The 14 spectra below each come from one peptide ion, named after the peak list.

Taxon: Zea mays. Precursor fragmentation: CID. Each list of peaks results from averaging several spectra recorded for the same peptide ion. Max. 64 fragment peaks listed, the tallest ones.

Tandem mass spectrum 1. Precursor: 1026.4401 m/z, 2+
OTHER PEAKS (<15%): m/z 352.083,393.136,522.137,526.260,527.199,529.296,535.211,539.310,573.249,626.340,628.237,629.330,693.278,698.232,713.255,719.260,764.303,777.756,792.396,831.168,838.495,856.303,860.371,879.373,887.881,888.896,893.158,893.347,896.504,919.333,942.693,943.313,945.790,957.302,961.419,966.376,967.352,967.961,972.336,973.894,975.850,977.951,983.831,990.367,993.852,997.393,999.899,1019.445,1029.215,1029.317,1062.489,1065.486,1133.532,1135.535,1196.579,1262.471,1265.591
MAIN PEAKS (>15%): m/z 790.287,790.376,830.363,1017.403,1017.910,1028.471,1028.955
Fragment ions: 393.136: b3 | 526.260: y4 | 527.199: int(PDNAE) | 719.260: b6 | 790.287: b7 | 790.376: y6 | 830.363: y15²⁺ | 879.373: y16-NH3²⁺ | 887.881: y16²⁺ | 919.333: b8 | 972.336: b9-H2O | 990.367: b9 | 1017.403: precursor-H2O²⁺ | 1017.910: precursor-NH3²⁺ | 1062.489: y9 | 1133.532: y10 | 1262.471: b12
Assignment: YNDPDNAEAGSQYTFFGR
Certainty: 0.90
Next best: none

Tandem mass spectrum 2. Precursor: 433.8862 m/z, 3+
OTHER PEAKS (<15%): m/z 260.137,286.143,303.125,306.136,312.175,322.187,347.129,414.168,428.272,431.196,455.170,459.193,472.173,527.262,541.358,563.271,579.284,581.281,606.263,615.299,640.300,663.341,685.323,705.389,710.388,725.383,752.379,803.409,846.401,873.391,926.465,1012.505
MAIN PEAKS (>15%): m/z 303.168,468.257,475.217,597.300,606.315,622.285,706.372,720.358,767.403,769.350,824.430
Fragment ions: 260.137: a2 | 303.125: int(STGG) | 312.175: y2 | 468.257: y4 | 563.271: b11²⁺ | 579.284: y5-H2O | 597.300: y5 | 685.323: b7-H2O | 710.388: y6 | 767.403: y7 | 824.430: y8 | 1012.505: y10
Assignment: TWSTGGIEGVHR
Certainty: 0.99
Next best: none

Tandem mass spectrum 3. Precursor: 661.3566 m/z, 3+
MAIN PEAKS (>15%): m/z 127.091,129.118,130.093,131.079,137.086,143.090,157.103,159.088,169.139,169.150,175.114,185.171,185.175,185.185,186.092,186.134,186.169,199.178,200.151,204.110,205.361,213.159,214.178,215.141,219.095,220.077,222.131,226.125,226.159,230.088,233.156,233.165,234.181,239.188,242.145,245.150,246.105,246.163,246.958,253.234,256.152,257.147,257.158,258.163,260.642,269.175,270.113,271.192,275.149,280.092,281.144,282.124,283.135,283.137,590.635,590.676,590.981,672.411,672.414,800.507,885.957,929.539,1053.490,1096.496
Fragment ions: 175.114: y1 | 185.171: a2 | 213.159: b2 | 590.635: y16³⁺ | 672.411: y6 | 800.507: y7 | 929.539: y8 | 1053.490: b10
Assignment: VLPGEDNQTVEKPTSVIR
Certainty: 0.90
Next best: none

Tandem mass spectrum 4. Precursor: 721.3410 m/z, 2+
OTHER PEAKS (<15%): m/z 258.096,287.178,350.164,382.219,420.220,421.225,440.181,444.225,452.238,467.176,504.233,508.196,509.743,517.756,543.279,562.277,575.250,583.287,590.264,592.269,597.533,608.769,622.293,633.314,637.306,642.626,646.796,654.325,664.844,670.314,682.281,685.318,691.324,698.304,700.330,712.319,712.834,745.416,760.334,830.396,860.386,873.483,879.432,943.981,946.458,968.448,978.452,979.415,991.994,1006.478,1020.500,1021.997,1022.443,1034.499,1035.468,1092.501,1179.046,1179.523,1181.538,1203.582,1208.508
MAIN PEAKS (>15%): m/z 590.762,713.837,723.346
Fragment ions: 350.164: b3 | 420.220: y3 | 583.287: y4 | 590.264: y10²⁺ | 637.306: y5-NH3 | 654.325: y5 | 712.319: precursor-H2O²⁺ | 712.834: precursor-NH3²⁺ | 1022.443: b9 | 1092.501: y9 | 1179.523: y10 | 1208.508: b10
Assignment: YVSSHDVAYWSK
Certainty: 0.99
Next best: none

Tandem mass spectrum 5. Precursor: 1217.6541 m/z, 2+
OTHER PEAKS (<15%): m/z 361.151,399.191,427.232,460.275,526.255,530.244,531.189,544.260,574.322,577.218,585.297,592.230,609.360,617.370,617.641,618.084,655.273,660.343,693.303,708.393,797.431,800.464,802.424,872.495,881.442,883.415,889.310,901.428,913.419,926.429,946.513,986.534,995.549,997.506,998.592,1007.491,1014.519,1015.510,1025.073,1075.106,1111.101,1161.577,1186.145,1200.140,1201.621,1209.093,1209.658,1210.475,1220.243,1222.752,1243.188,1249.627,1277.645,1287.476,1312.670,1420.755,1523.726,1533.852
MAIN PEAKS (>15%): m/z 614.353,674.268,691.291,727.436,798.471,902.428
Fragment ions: 460.275: y4 | 526.255: b6-H2O | 544.260: b6 | 614.353: y6 | 674.268: b7-NH3 | 691.291: b7 | 727.436: y7 | 798.471: y8 | 872.495: y17²⁺ | 883.415: b9-H2O | 901.428: b9 | 986.534: y19-H2O²⁺ | 995.549: y19²⁺ | 997.506: b10-NH3 | 998.592: y10 | 1014.519: b10 | 1015.510: b10 M+1 | 1111.101: y22²⁺ | 1161.577: b11 | 1209.093: precursor-NH3²⁺ | 1420.755: y14 | 1523.726: b15 | 1533.852: y15
Assignment: VNSSGVM(+15.99)PIIFSTSSLALPGTLAR
Certainty: 0.99
Next best: none

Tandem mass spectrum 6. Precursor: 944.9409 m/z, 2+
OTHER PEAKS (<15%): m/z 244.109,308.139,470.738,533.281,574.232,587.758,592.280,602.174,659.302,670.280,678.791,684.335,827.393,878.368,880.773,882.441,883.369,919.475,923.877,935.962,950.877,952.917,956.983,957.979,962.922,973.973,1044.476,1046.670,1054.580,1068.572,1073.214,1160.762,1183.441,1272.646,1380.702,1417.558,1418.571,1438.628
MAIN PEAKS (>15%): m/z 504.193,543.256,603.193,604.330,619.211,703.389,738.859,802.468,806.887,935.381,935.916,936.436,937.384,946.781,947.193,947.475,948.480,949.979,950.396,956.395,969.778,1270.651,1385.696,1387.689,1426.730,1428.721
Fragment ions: 244.109: b2 | 504.193: b4 | 533.281: y5 | 604.330: y6 | 619.211: b5 | 684.335: y14-H2O²⁺ | 703.389: y7 | 802.468: y8 | 935.916: precursor-H2O²⁺ | 936.436: precursor-NH3²⁺ | 1270.651: y13 | 1385.696: y14
Assignment: WGMEDPGEANVVAALDSK
Certainty: 0.90
Next best: none

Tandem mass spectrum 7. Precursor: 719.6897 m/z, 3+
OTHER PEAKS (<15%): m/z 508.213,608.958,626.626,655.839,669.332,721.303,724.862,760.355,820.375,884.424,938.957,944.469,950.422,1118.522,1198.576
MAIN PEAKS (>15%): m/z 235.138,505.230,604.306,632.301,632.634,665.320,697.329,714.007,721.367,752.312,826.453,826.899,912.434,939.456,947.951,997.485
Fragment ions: 235.138: a2 | 505.230: b5 | 604.306: y5 | 632.301: y18³⁺ | 632.634: y18³⁺ M+1 | 665.320: y19³⁺ | 669.332: b13²⁺ | 714.007: precursor-NH3³⁺ | 724.862: y13²⁺ | 820.375: y7 | 826.899: y15²⁺ | 912.434: y17²⁺ | 938.957: y18-H2O²⁺ | 947.951: y18²⁺ | 997.485: y19²⁺ | 1198.576: y11
Assignment: YVAGNGFHIIGAHTDSPC(+57.02)LK
Certainty: 0.90
Next best: none

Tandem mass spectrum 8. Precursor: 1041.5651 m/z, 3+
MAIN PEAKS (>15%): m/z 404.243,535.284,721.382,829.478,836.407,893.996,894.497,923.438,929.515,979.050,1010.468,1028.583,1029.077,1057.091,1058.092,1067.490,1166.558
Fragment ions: 404.243: y4 | 535.284: y5 | 721.382: y7 | 829.478: b16²⁺ | 836.407: y8 | 893.996: b17²⁺ | 894.497: b17²⁺ M+1 | 923.438: y9 | 929.515: b18²⁺ | 979.050: b19²⁺ | 1010.468: y10 | 1028.583: b20²⁺ | 1029.077: b20²⁺ M+1 | 1057.091: b21²⁺ | 1067.490: y11 | 1166.558: y12
Assignment: VAGGLLLEHPLTLPFVEAVVGSSDSVMGLSK
Certainty: 0.90
Next best: none

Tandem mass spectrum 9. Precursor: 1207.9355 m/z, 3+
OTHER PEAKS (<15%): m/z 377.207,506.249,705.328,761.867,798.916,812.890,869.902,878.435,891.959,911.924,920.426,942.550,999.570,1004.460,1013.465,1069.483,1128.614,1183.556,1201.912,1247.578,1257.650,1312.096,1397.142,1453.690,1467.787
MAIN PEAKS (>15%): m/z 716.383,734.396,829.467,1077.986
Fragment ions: 377.207: y3 | 506.249: y4 | 705.328: b14²⁺ | 716.383: y6 | 734.396: y13²⁺ | 761.867: b15²⁺ | 798.916: y14²⁺ | 829.467: y7 | 869.902: b17²⁺ | 878.435: b9 | 891.959: y15²⁺ | 920.426: b18²⁺ | 942.550: y8 | 999.570: y9 | 1004.460: b19-H2O²⁺ | 1013.465: b19²⁺ | 1069.483: b20-NH3²⁺ | 1077.986: b20²⁺ | 1128.614: y10 | 1201.912: precursor-H2O³⁺ | 1247.578: b23²⁺ | 1257.650: y11 | 1312.096: b24²⁺ | 1397.142: b26²⁺ | 1453.690: b27²⁺ | 1467.787: y13
Assignment: VGGLHQNTATESVDITDTWEPLEEGLLPLETTR
Certainty: 0.90
Next best: none

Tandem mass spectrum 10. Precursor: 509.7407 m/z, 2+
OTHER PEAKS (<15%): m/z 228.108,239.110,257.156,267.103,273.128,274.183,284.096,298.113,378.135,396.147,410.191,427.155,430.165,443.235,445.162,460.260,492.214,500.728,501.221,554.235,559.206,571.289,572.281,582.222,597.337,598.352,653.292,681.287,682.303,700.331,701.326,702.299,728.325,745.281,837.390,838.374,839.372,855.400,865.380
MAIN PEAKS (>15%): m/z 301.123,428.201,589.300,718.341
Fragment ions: 239.110: int(HE-CO) | 257.156: y2-NH3 | 267.103: int(HE) | 273.128: a2 | 274.183: y2 | 301.123: b2 | 378.135: int(HEE-H2O) | 396.147: int(HEE) | 427.155: int(EEW-H2O) | 428.201: y6²⁺ | 430.165: b3 | 443.235: y3-NH3 | 445.162: int(EEW) | 460.260: y3 | 500.728: precursor-H2O²⁺ | 501.221: precursor-NH3²⁺ | 559.206: b4 | 571.289: y4-H2O | 582.222: int(HEEW) | 589.300: y4 | 700.331: y5-H2O | 701.326: y5-H2O M+1 | 718.341: y5 | 745.281: b5 | 837.390: y6-H2O | 838.374: y6-NH3 | 839.372: y6-NH3 M+1 | 855.400: y6
Assignment: YHEEWVR
Certainty: 0.99
Next best: none

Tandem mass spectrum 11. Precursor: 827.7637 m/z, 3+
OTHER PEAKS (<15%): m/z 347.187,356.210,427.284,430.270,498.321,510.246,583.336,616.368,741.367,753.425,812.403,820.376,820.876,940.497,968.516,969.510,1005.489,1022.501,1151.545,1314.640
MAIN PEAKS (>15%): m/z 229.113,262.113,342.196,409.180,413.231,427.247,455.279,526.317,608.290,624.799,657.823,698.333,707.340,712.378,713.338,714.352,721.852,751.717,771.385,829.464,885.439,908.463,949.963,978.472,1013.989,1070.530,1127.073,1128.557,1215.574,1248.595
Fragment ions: 229.113: b2 | 342.196: b3 | 356.210: int(ELL) | 427.247: int(ELLA) | 427.284: a4 | 430.270: y4 | 455.279: b4 | 498.321: a5 | 526.317: b5 | 583.336: b6 | 608.290: y12²⁺ | 616.368: y6 | 657.823: y13²⁺ | 712.378: b7 | 713.338: y14-NH3²⁺ | 721.852: y14²⁺ | 751.717: y22³⁺ | 753.425: y7 | 771.385: y15²⁺ | 885.439: y17²⁺ | 949.963: y18²⁺ | 968.516: y10 | 969.510: y10 M+1 | 978.472: y19²⁺ | 1013.989: y20²⁺ | 1070.530: y21²⁺ | 1127.073: y22²⁺ | 1215.574: y12 | 1314.640: y13
Assignment: VELLAGEDIVQVSC(+57.02)GGTHSVALAR
Certainty: 0.99
Next best: none

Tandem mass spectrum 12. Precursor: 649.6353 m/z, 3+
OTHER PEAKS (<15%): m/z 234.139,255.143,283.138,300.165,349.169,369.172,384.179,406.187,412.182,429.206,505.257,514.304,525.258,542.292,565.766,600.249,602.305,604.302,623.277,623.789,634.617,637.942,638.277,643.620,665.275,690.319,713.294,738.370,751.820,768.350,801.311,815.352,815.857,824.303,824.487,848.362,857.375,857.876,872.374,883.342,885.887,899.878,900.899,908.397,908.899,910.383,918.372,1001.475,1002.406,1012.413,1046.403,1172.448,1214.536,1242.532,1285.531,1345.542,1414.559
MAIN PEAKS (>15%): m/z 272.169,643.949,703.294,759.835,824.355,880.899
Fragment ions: 234.139: y2 | 272.169: a2 | 300.165: b2 | 349.169: y3 | 369.172: int(PVGD) | 406.187: y4 | 429.206: b3 | 505.257: y5 | 542.292: b4 | 565.766: y10²⁺ | 600.249: b9-NH3²⁺ | 602.305: y6 | 623.277: y11²⁺ | 623.789: y11²⁺ M+1 | 643.620: precursor-H2O³⁺ | 643.949: precursor-NH3³⁺ | 703.294: y12²⁺ | 713.294: b11-NH3²⁺ | 759.835: y13²⁺ | 815.352: y14-H2O²⁺ | 815.857: y14-NH3²⁺ | 824.355: y14²⁺ | 848.362: b14-H2O²⁺ | 857.375: b14²⁺ | 857.876: b14²⁺ M+1 | 872.374: y15-NH3²⁺ | 880.899: y15²⁺ | 900.899: b15²⁺ | 1001.475: y9 | 1345.542: b10
Assignment: WLEIC(+57.02)DENREPVGDSK
Certainty: 0.99
Next best: none

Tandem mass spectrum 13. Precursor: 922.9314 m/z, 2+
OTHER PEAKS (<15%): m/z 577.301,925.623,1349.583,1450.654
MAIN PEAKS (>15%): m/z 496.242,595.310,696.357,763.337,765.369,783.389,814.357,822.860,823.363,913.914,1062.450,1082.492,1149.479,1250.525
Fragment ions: 496.242: b5 | 577.301: b6-H2O | 595.310: b6 | 696.357: b7 | 763.337: y6 | 765.369: b8-H2O | 783.389: b8 | 814.357: y15-NH3²⁺ | 822.860: y15²⁺ | 823.363: y15²⁺ M+1 | 913.914: precursor-H2O²⁺ | 1062.450: y9 | 1082.492: b11 | 1149.479: y10 | 1250.525: y11 | 1349.583: y12 | 1450.654: y13
Assignment: TVGHTVTSPSDTAQQC(+57.02)R
Certainty: 0.90
Next best: none

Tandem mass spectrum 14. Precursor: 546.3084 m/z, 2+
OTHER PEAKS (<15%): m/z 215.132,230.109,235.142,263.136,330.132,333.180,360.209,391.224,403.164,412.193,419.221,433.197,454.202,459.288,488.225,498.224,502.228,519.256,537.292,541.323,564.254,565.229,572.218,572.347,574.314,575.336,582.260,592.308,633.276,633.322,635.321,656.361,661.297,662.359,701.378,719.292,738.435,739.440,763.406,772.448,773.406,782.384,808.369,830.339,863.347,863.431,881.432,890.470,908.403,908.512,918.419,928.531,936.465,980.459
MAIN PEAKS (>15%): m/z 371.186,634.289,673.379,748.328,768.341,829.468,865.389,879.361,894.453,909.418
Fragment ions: 235.142: a2 | 263.136: b2 | 371.186: int(GVVD) | 391.224: a4 | 419.221: b4 | 459.288: y4 | 537.292: precursor-H2O²⁺ | 574.314: y5 | 633.322: b6 | 673.379: y6 | 772.448: y7 | 829.468: y8 | 928.531: y9
Assignment: YVGVVDVVNK
Certainty: 0.99
Next best: none